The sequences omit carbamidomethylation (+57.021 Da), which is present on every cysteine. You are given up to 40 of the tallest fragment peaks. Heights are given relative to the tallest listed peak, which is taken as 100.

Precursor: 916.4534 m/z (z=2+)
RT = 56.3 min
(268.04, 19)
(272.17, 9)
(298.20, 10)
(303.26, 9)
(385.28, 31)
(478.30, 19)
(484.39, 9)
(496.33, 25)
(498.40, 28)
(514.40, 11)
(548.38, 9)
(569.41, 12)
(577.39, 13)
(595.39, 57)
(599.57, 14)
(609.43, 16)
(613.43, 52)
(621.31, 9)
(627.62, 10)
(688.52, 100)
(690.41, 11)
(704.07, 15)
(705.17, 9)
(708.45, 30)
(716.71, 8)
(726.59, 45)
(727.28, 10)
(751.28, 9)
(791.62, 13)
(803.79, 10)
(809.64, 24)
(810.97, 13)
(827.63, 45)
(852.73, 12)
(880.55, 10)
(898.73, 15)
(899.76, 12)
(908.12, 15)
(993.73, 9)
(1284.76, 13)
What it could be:
#1 GANRPTAEASLTDMLER (confidence 90%)
Elemental formula: C74H126N24O28S; Theoretical neutral mass: 1830.8894 Da; Matched intensity: 17%; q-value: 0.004; Order not shown by the fragments: G1-A2, N3-P5, T6-D13, M14-R17
Ion assignments: 478.30 -> b5-H2O | 496.33 -> b5 | 548.38 -> y4 | 569.41 -> a6 | 609.43 -> y11-H2O²⁺ | 708.45 -> b14²⁺ or y13-H2O²⁺ | 852.73 -> y15²⁺ | 1284.76 -> b13

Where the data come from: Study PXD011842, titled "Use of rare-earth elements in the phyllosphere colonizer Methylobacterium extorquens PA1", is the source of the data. The sample material stems from Methylorubrum extorquens PA1. Sample details: strain: PA1; material: bacterial cells. The proteins underwent trypsin digestion. Instrument: Orbitrap Fusion, HCD. MS2 resolution: low (0.5 m/z tolerance).